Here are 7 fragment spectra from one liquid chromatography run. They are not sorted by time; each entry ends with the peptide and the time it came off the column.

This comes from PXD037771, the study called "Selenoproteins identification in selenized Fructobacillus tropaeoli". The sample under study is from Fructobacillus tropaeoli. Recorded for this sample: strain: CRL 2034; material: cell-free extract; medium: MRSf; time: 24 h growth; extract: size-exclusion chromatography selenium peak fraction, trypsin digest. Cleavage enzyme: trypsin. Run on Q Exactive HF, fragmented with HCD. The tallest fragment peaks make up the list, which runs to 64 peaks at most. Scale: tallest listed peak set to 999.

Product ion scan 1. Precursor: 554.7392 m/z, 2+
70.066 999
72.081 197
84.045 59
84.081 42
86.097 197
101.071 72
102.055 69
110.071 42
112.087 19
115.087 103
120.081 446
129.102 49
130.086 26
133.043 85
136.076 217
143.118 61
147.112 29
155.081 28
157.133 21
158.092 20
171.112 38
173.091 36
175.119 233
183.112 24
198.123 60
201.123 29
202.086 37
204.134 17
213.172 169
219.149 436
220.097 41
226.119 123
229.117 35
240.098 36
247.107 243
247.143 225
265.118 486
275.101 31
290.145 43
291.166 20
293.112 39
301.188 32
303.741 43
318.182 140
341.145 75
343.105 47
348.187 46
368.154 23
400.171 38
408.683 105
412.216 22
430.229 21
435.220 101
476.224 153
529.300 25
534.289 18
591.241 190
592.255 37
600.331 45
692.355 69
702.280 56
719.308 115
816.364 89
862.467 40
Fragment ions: 175.119 y1 +R | 290.145 y2 +D | 476.224 y3 +W | 719.308 y5 +QD | 816.364 y6 +P | 408.683 y6(2+) | 293.112 b2 +EY | 158.092 y1-NH3 | 702.280 y5-NH3 | 400.171 y6-NH3(2+) | 275.101 b2-H2O | 102.055 a1 | 265.118 a2 | 198.123 internal PQ-CO | 226.119 internal PQ | 341.145 internal PQD | 70.066 Imm-P | 84.045 Imm-E-H2O | 101.071 Imm-Q | 112.087 Imm-R-NH3 | 136.076 Imm-Y
Peptide: EYPQDWDR - 0.99
Probable co-eluting peptide: FVAVTGVSGSGK, 2+, precursor 554.80. Ions: 147.112 y1 | 204.134 y2 | 247.143 b2 | 291.166 y3 | 318.182 b3 | 348.187 y4 | 435.220 y5 | 534.289 y6 | 692.355 y8
Retention time: 42.7 min

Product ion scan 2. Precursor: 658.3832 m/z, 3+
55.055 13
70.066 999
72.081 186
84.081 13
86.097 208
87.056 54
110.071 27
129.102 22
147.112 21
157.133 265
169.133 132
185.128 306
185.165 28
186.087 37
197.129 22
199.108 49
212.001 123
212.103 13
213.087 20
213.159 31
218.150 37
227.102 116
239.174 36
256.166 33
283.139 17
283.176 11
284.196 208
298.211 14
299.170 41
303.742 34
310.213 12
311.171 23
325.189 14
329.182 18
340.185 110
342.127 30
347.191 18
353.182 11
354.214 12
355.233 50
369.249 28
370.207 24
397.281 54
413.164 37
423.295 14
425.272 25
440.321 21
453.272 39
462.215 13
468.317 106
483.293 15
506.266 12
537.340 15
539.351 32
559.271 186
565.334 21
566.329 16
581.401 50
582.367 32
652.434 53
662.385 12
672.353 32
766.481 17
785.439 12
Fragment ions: 147.112 y1 +K | 218.150 y2 +A | 347.191 y3 +E | 462.215 y4 +D | 559.271 y5 +P | 672.353 y6 +L | 785.439 y7 +I | 506.266 y9(2+) +PE | 185.128 b2 +AI | 284.196 b3 +V | 397.281 b4 +L | 468.317 b5 +A | 581.401 b6 +L | 652.434 b7 +A | 766.481 b8 +N | 129.102 y1-H2O | 329.182 y3-H2O | 157.133 a2 | 440.321 a5 | 169.133 internal PV-CO | 185.165 internal IV-CO | 186.087 internal AN | 197.129 internal PV | 199.108 internal PE-CO | 212.103 internal NP | 213.087 internal PD | 213.159 internal IV | 227.102 internal PE | 256.166 internal ALA | 283.139 internal ANP | 298.211 internal LAL | 299.170 internal LAN | 311.171 internal NPV | 340.185 internal PEI | 342.127 internal PDE | 369.249 internal LALA | 370.207 internal ALAN | 413.164 internal PDEA | 453.272 internal PEIL | 70.066 Imm-P | 72.081 Imm-V | 84.081 Imm-K-NH3 | 86.097 Imm-L/I | 87.056 Imm-N
Peptide: AIVLALANPVPEILPDEAK - 0.99
Retention time: 71.7 min

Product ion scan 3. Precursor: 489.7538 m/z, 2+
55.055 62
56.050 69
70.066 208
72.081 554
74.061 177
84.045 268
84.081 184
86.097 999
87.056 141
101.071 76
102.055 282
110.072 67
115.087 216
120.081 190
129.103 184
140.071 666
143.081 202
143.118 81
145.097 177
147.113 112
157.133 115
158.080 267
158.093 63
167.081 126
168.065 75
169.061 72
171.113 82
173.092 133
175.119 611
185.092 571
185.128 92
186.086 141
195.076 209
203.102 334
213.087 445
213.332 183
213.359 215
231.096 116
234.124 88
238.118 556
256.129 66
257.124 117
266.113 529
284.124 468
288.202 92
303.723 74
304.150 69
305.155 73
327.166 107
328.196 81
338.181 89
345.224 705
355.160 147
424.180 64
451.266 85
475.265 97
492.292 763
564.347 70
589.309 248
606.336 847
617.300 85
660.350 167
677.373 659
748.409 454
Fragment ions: 175.119 y1 +R | 288.202 y2 +I | 345.224 y3 +G | 492.292 y4 +F | 606.336 y5 +N | 677.373 y6 +A | 748.409 y7 +A | 231.096 b2 +ET | 158.093 y1-NH3 | 328.196 y3-NH3 | 475.265 y4-NH3 | 589.309 y5-NH3 | 660.350 y6-NH3 | 213.087 b2-H2O | 284.124 b3-H2O | 355.160 b4-H2O | 102.055 a1 | 203.102 a2 | 115.087 internal AA-CO | 143.081 internal AA | 143.118 internal GI-CO | 145.097 internal TA-CO | 171.113 internal GI | 173.092 internal TA | 186.086 internal AN | 257.124 internal AAN | 74.061 Imm-T | 84.045 Imm-E-H2O | 86.097 Imm-L/I | 87.056 Imm-N | 120.081 Imm-F
Peptide: ETAANFGIR - 0.99
Retention time: 44.0 min

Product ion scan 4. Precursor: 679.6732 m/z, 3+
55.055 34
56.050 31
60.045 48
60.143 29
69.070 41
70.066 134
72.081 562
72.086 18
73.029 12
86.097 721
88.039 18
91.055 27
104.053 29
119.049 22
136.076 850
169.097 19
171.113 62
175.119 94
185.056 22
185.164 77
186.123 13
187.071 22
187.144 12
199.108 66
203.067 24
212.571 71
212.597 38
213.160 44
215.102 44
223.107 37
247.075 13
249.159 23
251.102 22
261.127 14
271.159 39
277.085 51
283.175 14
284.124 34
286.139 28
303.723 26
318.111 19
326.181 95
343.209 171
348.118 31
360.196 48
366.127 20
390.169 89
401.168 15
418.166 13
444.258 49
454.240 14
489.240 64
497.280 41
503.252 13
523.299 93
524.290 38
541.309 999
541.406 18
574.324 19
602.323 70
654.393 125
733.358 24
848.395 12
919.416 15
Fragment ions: 175.119 y1 +R | 343.209 y3 +PA | 444.258 y4 +T | 541.309 y5 +P | 271.159 y5(2+) | 654.393 y6 +I | 213.160 b2 +VI | 360.196 b3 +M(ox) | 489.240 b4 +E | 602.323 b5 +L | 733.358 b6 +M | 848.395 b7 +D | 919.416 b8 +A | 326.181 y3-NH3 | 523.299 y5-H2O | 524.290 y5-NH3 | 185.164 a2 | 574.324 a5 | 169.097 internal PA | 171.113 internal AV | 185.056 internal DS-H2O | 187.071 internal DA | 199.108 internal PT | 203.067 internal DS | 215.102 internal VD | 223.107 internal SY-CO | 247.075 internal MD | 251.102 internal SY | 261.127 internal IM(ox) | 277.085 internal M(ox)E | 286.139 internal DAV | 318.111 internal MDA | 348.118 internal DSY-H2O | 366.127 internal DSY | 390.169 internal IM(ox)E | 401.168 internal DAVD | 503.252 internal IM(ox)EL | 60.045 Imm-S | 70.066 Imm-P | 72.081 Imm-V | 86.097 Imm-L/I | 88.039 Imm-D | 104.053 Imm-M | 136.076 Imm-Y
Peptide: VIM(ox)ELMDAVDSYIPTPAR - 0.99
Retention time: 72.3 min

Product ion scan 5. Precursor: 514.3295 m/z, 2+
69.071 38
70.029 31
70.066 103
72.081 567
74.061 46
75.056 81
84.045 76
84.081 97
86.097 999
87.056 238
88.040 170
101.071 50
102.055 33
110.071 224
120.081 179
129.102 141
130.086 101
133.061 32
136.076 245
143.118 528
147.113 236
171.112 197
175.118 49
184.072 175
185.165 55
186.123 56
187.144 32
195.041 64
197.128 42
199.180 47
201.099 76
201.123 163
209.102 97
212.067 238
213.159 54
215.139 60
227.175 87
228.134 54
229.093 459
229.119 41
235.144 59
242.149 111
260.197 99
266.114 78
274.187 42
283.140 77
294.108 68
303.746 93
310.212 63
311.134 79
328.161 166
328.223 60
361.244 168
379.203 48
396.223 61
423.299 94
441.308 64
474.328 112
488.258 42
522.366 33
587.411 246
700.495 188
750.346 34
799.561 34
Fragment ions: 147.113 y1 +K | 260.197 y2 +I | 361.244 y3 +T | 474.328 y4 +L | 587.411 y5 +L | 700.495 y6 +I | 799.561 y7 +V | 229.093 b2 +NN | 328.161 b3 +V | 129.102 y1-H2O | 130.086 y1-NH3 | 212.067 b2-NH3 | 311.134 b3-NH3 | 87.056 a1 | 201.099 a2 | 185.165 internal VI-CO | 187.144 internal LT-CO | 197.128 internal LT-H2O | 199.180 internal IL-CO | 213.159 internal VI | 215.139 internal LT | 227.175 internal IL | 310.212 internal LLT-H2O | 328.223 internal LLT | 441.308 internal ILLT | 72.081 Imm-V | 74.061 Imm-T | 84.081 Imm-K-NH3 | 86.097 Imm-L/I
Peptide: NNVILLTIK - 0.99
Retention time: 58.3 min

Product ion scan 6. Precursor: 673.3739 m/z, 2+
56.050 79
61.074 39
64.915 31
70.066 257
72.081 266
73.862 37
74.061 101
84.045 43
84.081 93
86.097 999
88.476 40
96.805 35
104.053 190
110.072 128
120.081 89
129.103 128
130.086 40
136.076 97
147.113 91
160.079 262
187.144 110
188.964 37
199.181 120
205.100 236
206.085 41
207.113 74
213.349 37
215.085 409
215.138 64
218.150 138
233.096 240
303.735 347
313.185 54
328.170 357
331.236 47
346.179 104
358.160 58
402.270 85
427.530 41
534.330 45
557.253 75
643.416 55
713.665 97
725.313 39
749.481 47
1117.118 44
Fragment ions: 147.113 y1 +K | 218.150 y2 +A | 331.236 y3 +I | 402.270 y4 +A | 643.416 y6 +LQ | 233.096 b2 +MT | 346.179 b3 +L | 129.103 y1-H2O | 130.086 y1-NH3 | 215.085 b2-H2O | 328.170 b3-H2O | 205.100 a2 | 187.144 internal TL-CO | 215.138 internal TL | 313.185 internal LQA | 358.160 internal IDE | 74.061 Imm-T | 84.045 Imm-E-H2O | 84.081 Imm-K-NH3 | 86.097 Imm-L/I | 104.053 Imm-M
Peptide: MTLIDELQAIAK - 0.99
Retention time: 72.5 min

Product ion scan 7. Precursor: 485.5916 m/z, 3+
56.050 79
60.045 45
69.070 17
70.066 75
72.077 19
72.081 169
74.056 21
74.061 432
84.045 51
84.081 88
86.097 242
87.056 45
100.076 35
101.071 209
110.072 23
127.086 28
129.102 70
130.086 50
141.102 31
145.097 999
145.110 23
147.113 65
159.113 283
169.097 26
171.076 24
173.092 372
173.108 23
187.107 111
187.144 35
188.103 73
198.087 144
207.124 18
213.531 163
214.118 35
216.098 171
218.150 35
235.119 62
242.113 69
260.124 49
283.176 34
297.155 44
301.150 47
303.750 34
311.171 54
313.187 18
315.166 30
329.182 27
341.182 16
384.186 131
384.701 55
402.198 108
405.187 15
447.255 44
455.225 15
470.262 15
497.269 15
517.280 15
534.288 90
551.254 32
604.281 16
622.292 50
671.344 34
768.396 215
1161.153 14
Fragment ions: 147.113 y1 +K | 74.061 y1(2+) | 218.150 y2 +A | 145.097 y3(2+) +A | 447.255 y5 +TG | 534.288 y6 +S | 671.344 y7 +H | 768.396 y8 +P | 384.701 y8(2+) | 173.092 b2 +TA | 260.124 b3 +S | 129.102 y1-H2O | 130.086 y1-NH3 | 329.182 y4-NH3 | 242.113 b3-H2O | 341.182 b4-H2O | 455.225 b5-H2O | 159.113 internal SV-CO | 169.097 internal SV-H2O | 187.107 internal SV | 188.103 internal NT-CO | 198.087 internal NT-H2O | 207.124 internal PH-CO | 214.118 internal VN | 216.098 internal NT | 235.119 internal PH | 297.155 internal VNT-H2O | 301.150 internal SVN | 315.166 internal VNT | 402.198 internal SVNT | 551.254 internal PHSTGA | 60.045 Imm-S | 70.066 Imm-P | 72.081 Imm-V | 84.081 Imm-K-NH3 | 86.097 Imm-L/I | 87.056 Imm-N | 110.072 Imm-H
Peptide: TASVNTIPHSTGAAK - 0.99
Retention time: 33.6 min